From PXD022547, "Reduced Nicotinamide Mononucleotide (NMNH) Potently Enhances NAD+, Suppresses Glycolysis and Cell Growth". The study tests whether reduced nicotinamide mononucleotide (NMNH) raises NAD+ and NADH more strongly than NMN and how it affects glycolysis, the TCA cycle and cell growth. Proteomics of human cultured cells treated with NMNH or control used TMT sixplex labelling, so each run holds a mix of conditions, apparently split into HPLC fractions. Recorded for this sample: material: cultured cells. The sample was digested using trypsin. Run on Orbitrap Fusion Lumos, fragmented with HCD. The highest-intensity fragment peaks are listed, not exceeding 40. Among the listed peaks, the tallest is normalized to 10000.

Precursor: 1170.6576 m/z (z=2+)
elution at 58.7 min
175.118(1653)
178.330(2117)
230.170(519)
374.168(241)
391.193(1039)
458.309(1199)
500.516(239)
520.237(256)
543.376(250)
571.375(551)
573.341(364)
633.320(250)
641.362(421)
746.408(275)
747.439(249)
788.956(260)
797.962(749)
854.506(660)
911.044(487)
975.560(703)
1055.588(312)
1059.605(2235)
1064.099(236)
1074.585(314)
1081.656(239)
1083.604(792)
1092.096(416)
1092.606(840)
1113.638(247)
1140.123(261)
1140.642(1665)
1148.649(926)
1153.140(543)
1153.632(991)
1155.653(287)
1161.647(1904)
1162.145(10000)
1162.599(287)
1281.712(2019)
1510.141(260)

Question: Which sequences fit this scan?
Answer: NVK(tmt)GPVREGDVLTLLESER [0.99]

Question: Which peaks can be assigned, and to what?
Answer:
y1	175.118
cleaved tag	230.170
y3-NH3	374.168
y3	391.193
y4	520.237
a3	543.376
b3	571.375
y5	633.320
b10 2+	641.362
y6	746.408
b12 2+	747.439
b13-H2O 2+	788.956
b13 2+	797.962
b14 2+	854.506
b15 2+	911.044
b16 2+	975.560
y17-NH3 2+	1055.588
y9	1059.605
y17 2+	1064.099
b18-H2O 2+	1074.585
b18 2+	1083.604
y18 2+	1113.638
precursor-H2O 2+	1161.647
precursor-NH3 2+	1162.145
b10	1281.712

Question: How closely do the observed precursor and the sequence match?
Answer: The deviation from the calculated m/z of 1170.6579 is -0.2 ppm.

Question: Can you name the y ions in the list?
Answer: y1, y3, y4, y5, y6, y9, y17 and y18.